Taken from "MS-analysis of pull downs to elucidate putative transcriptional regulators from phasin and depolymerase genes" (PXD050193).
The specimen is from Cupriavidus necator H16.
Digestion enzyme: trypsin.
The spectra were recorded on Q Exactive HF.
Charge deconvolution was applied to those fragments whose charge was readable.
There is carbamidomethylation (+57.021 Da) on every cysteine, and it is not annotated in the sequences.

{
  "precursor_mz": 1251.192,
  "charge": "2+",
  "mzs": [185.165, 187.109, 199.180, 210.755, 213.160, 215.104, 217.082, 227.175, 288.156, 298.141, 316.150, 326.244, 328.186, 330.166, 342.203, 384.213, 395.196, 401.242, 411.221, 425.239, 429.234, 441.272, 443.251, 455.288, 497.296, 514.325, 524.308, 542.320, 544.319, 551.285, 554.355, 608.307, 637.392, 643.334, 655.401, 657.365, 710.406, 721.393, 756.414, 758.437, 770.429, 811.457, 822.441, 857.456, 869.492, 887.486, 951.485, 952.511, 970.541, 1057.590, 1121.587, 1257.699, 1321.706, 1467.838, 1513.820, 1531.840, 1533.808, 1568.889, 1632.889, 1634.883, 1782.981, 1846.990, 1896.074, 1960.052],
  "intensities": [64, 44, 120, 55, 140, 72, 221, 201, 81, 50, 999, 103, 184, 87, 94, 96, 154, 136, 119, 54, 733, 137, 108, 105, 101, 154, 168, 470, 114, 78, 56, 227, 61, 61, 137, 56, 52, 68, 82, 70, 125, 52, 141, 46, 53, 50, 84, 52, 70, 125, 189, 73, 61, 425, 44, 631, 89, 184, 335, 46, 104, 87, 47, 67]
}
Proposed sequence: TDVLLLDVTPLSLGIETLGGVM(ox)TK (prob. 99%)
PTMs: oxidation on M22 | Share of listed intensity explained: 87% | Bonds covered: 16 of 23 | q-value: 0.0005 | From protein: Chaperone protein DnaK (dnaK, Q0K757) | Neutral mass: 2500.369 Da
Assigned peaks:
185.165 → internal VL-CO
187.109 → internal DV-CO
199.180 → internal LL-CO
213.160 → internal VL
215.104 → internal DV
217.082 → b2
227.175 → internal LL
288.156 → a3
298.141 → b3-H2O
316.150 → b3
326.244 → internal VLL
328.186 → internal DVL
342.203 → internal LLD
395.196 → y3
401.242 → a4
411.221 → b4-H2O
429.234 → b4
441.272 → internal DVLL
455.288 → internal LLLD
514.325 → a5
524.308 → b5-H2O
542.320 → b5
551.285 → y5
608.307 → y6
637.392 → b6-H2O
655.401 → b6
721.393 → y7
758.437 → y8-CH4SO
770.429 → b7
822.441 → y8
869.492 → b8
887.486 → y9-CH4SO
951.485 → y9
970.541 → b9
1057.590 → y11-CH4SO
1121.587 → y11
1257.699 → y13-CH4SO
1321.706 → y13
1467.838 → y15-CH4SO
1513.820 → y15-H2O
1531.840 → y15
1568.889 → y16-CH4SO
1632.889 → y16
1782.981 → y18-CH4SO
1846.990 → y18
1896.074 → y19-CH4SO
1960.052 → y19